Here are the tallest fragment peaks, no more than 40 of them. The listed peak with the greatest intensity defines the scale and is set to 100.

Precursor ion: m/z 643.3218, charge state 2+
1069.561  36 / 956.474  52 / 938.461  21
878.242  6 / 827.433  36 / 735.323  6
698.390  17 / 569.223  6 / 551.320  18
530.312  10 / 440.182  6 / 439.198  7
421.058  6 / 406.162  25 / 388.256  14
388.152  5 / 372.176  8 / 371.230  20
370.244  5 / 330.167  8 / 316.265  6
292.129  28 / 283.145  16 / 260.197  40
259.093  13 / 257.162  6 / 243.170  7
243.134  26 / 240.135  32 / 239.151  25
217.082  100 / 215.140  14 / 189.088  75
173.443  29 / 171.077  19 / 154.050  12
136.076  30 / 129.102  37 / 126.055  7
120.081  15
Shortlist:
#1 SEIEEFYQKL - confident
Mods: none; Error: +4.1 ppm; Matched intensity: 76%; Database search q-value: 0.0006; Protein match: HCLS1-binding protein 3 (HS1BP3, Q53T59); Residues: 72-81; Organism: Homo sapiens; Precursor neutral mass: 1284.629 Da; Order not shown by the fragments: S1-E2, K9-L10
Peak identities: imm(F) at 120.081 | imm(Y) at 136.076 | a2 at 189.088 | internal EI-CO at 215.140 | b2 at 217.082 | internal EI at 243.134 | y2-NH3 at 243.170 | internal QK at 257.162 | internal EE at 259.093 | y2 at 260.197 | internal YQ at 292.129 | b3 at 330.167 | y3-H2O at 370.244 | y3-NH3 at 371.230 | internal EIE at 372.176 | internal EEF-H2O at 388.152 | y3 at 388.256 | internal EEF at 406.162 | internal FYQ at 439.198 | internal EFY at 440.182 | y4 at 551.320 | internal EEFY at 569.223 | y5 at 698.390 | b6 at 735.323 | y6 at 827.433 | y7-H2O at 938.461 | y7 at 956.474 | y8 at 1069.561

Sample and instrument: The specimen is from Homo sapiens. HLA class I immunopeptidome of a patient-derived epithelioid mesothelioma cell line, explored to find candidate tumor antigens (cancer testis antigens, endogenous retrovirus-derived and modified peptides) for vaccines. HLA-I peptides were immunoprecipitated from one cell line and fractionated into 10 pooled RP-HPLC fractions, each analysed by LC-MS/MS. Keep in mind that nobody digested this sample with a protease before measuring it. The instrument used was Orbitrap Fusion.